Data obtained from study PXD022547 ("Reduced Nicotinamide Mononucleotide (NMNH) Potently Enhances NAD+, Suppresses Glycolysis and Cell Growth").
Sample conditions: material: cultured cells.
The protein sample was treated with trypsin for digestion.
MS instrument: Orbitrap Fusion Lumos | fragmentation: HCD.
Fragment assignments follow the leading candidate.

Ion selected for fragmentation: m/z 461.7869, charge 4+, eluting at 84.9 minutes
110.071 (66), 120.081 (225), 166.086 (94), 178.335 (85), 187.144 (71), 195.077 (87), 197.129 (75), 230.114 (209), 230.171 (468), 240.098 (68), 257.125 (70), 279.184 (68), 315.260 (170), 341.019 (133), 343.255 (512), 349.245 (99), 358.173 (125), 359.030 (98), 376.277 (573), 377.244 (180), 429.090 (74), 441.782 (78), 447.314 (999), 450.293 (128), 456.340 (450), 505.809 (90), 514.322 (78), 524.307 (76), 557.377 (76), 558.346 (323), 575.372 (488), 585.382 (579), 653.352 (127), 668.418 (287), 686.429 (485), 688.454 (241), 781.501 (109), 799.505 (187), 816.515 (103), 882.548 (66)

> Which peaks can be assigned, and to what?
m/z 376.277: y1 +K[+229.1629]
m/z 447.314: y2 +A
m/z 575.372: y3 +Q
m/z 688.454: y4 +L
m/z 816.515: y5 +Q
m/z 343.255: b1 +[+229.1629]-I
m/z 456.340: b2 +I
m/z 585.382: b3 +E
m/z 686.429: b4 +T
m/z 558.346: y3-NH3
m/z 668.418: b4-H2O
m/z 781.501: b5-H2O
m/z 882.548: b6-H2O
m/z 315.260: a1
m/z 230.114: int(TQ)
m/z 257.125: int(QQ)
m/z 358.173: int(TQQ)
m/z 230.171: intact tag

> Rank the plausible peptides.
[+229.1629]-IIETLTQQLQAK[+229.1629] (high)